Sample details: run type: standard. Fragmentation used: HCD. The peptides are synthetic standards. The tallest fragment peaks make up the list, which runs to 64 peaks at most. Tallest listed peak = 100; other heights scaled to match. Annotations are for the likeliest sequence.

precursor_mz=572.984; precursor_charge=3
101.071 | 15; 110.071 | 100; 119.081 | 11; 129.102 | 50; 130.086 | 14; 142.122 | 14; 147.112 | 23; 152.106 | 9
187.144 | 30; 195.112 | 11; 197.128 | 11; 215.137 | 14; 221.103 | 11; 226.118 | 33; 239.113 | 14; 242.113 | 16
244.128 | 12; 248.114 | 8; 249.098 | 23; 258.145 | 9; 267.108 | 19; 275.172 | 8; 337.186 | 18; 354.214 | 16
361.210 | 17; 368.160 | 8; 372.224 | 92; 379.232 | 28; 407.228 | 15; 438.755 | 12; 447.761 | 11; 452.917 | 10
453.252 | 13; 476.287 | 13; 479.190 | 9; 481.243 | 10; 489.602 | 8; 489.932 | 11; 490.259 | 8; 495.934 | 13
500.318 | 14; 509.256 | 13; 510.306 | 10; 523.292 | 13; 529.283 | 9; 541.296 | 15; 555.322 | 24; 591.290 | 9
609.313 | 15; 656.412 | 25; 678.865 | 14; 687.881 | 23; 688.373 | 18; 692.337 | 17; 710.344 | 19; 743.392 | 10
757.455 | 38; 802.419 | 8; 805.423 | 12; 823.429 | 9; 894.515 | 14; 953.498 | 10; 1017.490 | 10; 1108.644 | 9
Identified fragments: y1 147.112; y2 275.172; y3 372.224; y4 500.318; y6 656.412; y7 757.455; y7^2 379.232; y8 894.515; y8^2 447.761; y10 1108.644; y12^2 687.881; b2 215.137; b6 710.344; b7 823.429; b11^2 609.313; y1-18 129.102; y1-17 130.086; y2-17 258.145; y3-18 354.214; y8-18^2 438.755; y12-18^2 678.865; y13-17^2 743.392; b2-18 197.128; b5-18 591.290; b6-18 692.337; b7-18 805.423; a2 187.144; internal-HT-18 221.103; internal-PQ 226.118; internal-HT 239.113; internal-HE-18 249.098; internal-HE 267.108; internal-HETI 481.243; imm Q 101.071; imm H 110.071
Possible identities: {"LTQHETIHTGVKPQK": "99%"}
Chemical formula: C75H125N23O23; Monoisotopic mass: 1715.9319 Da; Intensity explained: 69%; Stretches of unproven order: L1-T2, H4-E5, G10-V11